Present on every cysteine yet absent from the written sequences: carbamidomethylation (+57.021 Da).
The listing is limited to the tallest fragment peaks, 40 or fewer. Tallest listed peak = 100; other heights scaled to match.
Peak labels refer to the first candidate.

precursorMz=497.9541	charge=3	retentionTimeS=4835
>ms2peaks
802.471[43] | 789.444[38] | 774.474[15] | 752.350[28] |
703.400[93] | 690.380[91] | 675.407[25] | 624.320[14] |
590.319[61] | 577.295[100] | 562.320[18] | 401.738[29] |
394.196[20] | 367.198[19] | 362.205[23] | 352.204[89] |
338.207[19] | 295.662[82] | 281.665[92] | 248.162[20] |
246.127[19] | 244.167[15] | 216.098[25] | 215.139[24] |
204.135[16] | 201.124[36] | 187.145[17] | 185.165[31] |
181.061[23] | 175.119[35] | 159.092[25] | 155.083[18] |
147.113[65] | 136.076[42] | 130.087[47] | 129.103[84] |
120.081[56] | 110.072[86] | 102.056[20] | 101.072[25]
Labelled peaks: {"y1 +K": 147.11, "y2 +T": 248.16, "y3 +N": 362.21, "y5 +SQ": 577.30, "y6 +L": 690.38, "y7 +V": 789.44, "b3 +[Carbamyl]-GHR": 394.20, "b4^2+ +P": 246.13, "b5 +V": 590.32, "b5^2+": 295.66, "b6 +L": 703.40, "b6^2+": 352.20, "b7 +V": 802.47, "b7^2+": 401.74, "y1-H2O": 129.10, "y1-NH3": 130.09, "a5": 562.32, "a6": 675.41, "a7": 774.47, "internal LS": 201.12, "internal SQ": 216.10, "imm Q": 101.07, "imm H": 110.07}
Sequences that fit:
1. [Carbamyl]-GHRPVLVLSQNTK (prob. 99%)
Mods: carbamylation on the N-terminus | Calculated mass: 1490.8318 Da | Precursor error: +5.8 ppm | Bonds covered: 9 of 12 | Protein's organism: Homo sapiens | Order not shown by the fragments: G1-R3, S9-Q10

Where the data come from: The specimen is from Homo sapiens. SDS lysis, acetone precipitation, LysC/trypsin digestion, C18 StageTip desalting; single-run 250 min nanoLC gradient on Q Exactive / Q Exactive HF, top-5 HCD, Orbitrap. Experimental condition: material: cell line; strain: IGROV1. Fragmentation used: HCD.